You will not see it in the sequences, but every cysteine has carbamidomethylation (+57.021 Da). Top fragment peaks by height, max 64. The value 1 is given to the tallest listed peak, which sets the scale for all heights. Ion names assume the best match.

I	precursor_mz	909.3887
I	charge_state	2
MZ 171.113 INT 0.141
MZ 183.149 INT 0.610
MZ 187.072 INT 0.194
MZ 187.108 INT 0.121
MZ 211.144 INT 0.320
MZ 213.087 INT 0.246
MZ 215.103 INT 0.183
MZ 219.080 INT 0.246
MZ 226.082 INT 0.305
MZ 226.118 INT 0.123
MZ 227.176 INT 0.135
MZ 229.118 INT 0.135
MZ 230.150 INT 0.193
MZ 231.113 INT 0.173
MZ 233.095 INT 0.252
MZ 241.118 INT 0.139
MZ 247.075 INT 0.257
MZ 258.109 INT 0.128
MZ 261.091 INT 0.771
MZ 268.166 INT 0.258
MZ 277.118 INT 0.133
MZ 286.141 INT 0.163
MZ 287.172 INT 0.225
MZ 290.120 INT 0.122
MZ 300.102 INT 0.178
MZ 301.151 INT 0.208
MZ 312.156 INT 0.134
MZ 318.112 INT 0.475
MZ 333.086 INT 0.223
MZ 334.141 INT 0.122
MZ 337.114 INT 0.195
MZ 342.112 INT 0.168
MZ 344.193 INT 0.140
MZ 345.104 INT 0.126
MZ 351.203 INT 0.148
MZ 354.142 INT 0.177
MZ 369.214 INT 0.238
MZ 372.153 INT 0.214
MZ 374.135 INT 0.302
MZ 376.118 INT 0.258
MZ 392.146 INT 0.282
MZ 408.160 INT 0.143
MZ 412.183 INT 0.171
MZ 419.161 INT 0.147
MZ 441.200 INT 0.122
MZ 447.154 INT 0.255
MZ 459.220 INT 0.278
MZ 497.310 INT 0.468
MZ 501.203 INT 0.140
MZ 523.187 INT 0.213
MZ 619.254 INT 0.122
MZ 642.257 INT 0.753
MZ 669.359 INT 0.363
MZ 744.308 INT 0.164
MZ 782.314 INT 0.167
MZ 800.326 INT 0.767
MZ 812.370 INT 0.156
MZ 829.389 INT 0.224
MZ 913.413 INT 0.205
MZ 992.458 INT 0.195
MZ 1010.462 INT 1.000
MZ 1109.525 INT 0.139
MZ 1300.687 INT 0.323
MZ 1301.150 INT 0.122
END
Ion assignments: y(2) at 342.112, y(5) at 642.257, y(7) at 800.326, y(8) at 913.413, y(9) at 1010.462, y(10) at 1109.525, b(2) at 187.072, b(3) at 318.112, b(4) at 447.154, y(7)-H2O at 782.314, y(9)-H2O at 992.458, b(3)-H2O at 300.102, a(3) at 290.120, a(4) at 419.161, internal PIG at 268.166, internal GTK at 287.172, internal KGD at 301.151, internal DVP at 312.156, internal GDC at 333.086, internal GTKG at 344.193, internal PIGT at 369.214, internal EFD-H2O at 374.135, internal DME at 376.118, internal EFD at 392.146, internal MEF at 408.160, internal PIGTK at 497.310, internal DMEF at 523.187
What it could be:
  ADMEFDVPIGTKGDCY (99%)
Modifications: only the fixed ones | Chemical formula: C78H116N18O28S2 | Calculated mass: 1816.7648 Da | Precursor error: -1.1 ppm | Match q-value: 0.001 | Neutral mass: 1816.763 Da | Residues the ladder does not order: A1-D2, F5-D6, G10-T11, K12-D14, C15-Y16

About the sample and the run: Sample species: Caenorhabditis elegans. Experimental condition: strain: syp-4::ha(ie29); gfp::cosa-1(meIs8); genotype: HA-tagged SYP-4, GFP-tagged COSA-1; material: meiotic nuclei from germline; time: young adult (48 hours after L1); medium: peptone-enriched nematode growth medium with E. coli OP50; treatment: bait: anti-HA antibody (SYP-4::HA); extract: anti-HA immunoprecipitation, in-gel digestion. The protease used was chymotrypsin.